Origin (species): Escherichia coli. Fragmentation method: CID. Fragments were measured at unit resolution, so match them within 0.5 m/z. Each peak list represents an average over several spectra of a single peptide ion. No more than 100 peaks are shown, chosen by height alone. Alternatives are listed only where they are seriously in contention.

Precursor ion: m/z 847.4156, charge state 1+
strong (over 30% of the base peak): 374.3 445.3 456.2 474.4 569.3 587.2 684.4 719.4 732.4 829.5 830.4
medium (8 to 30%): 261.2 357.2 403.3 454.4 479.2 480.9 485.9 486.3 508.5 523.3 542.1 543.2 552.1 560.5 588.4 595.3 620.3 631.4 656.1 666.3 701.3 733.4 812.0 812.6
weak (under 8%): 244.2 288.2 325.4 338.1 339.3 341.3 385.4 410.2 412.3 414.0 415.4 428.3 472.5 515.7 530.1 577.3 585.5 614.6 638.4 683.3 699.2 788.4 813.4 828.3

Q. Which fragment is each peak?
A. y(2) 261.2; y(3)-17 357.2; y(3) 374.3; b(4) 403.3; y(4) 445.3; b(5)-18 456.2; b(6)-18 569.3; b(6) 587.2; y(6) 631.4; b(7)-18 683.3; b(7) 701.3; y(7) 732.4; y(7) iso1 733.4; p-18 829.5; p-17 830.4

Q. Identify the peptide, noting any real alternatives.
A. DTADALNK
Confidence in the match: 99%

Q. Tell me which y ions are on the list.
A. y2, y3, y4, y6 and y7.

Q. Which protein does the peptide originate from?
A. ATP-dependent RNA helicase HrpA (hrpA, P43329), residues 305 to 312.